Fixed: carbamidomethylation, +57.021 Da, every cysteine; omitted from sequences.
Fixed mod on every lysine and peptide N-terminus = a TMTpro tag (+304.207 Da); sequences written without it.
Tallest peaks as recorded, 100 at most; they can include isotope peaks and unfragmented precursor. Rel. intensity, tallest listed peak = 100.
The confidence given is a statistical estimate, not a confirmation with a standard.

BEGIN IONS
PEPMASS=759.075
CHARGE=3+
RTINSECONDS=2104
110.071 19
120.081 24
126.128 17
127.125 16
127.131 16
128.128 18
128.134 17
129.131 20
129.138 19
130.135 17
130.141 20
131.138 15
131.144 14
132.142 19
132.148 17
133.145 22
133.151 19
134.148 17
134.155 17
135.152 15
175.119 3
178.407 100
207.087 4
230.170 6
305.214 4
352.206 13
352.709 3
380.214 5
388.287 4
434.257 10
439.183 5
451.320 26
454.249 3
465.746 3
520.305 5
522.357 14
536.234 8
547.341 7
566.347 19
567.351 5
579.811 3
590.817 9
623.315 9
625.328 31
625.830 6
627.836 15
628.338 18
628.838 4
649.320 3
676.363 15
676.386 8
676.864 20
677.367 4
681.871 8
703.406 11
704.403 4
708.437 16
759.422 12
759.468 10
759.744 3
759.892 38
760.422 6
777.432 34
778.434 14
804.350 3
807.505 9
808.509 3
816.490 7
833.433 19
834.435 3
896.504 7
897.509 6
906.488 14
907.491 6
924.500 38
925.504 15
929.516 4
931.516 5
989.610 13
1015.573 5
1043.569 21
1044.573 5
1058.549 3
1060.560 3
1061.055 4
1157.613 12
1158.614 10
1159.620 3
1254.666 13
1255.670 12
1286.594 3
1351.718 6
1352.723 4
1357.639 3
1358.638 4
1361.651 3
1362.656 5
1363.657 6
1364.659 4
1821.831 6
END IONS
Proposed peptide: ELETFPPPEDLHDK
Match confidence: 99%
Other candidates: none close
Formula: C91[13C]14H161N19[15N]4O32
Calculated mass: 2274.2029 Da
Matched intensity: 65%
Cleavages seen: 13 of 13
Protein: Protein diaphanous homolog 3 (DIAPH3, Q9NSV4)
Position in protein: 935-948
Organism: Homo sapiens
Observed mass: 2274.203 Da
Assigned peaks:
451.320 → y1
566.347 → y2
703.406 → y3
352.206 → y3++
816.490 → y4
931.516 → y5
1060.560 → y6
1157.613 → y7
1254.666 → y8
627.836 → y8++
1351.718 → y9
676.363 → y9++
434.257 → b1
547.341 → b2
676.386 → b3
777.432 → b4
924.500 → b5
906.488 → b5-H2O
896.504 → a5
439.183 → internal-PPED
536.234 → internal-PPPED
649.320 → internal-PPPEDL
110.071 → immonium H
120.081 → immonium F
305.214 → cleaved tag
126.128 → reporter
127.125 → reporter
127.131 → reporter
128.128 → reporter
128.134 → reporter
129.131 → reporter
129.138 → reporter
130.135 → reporter
130.141 → reporter
131.138 → reporter
131.144 → reporter
132.142 → reporter
132.148 → reporter
133.145 → reporter
133.151 → reporter
134.148 → reporter
134.155 → reporter
135.152 → reporter
352.709 → y3++ iso1
567.351 → y2 iso1
628.338 → y8++ iso1
628.838 → y8++ iso2
676.864 → y9++ iso1
677.367 → y9++ iso2
704.403 → y3 iso1
778.434 → b4 iso1
897.509 → a5 iso1
907.491 → b5-H2O iso1
925.504 → b5 iso1
1158.614 → y7 iso1
1159.620 → y7 iso2
1255.670 → y8 iso1
1352.723 → y9 iso1

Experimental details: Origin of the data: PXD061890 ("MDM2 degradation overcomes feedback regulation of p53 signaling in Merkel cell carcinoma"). The sample is from Homo sapiens. Protease used: trypsin. Mass spectrometer: Orbitrap Fusion Lumos. Fragmentation method: HCD.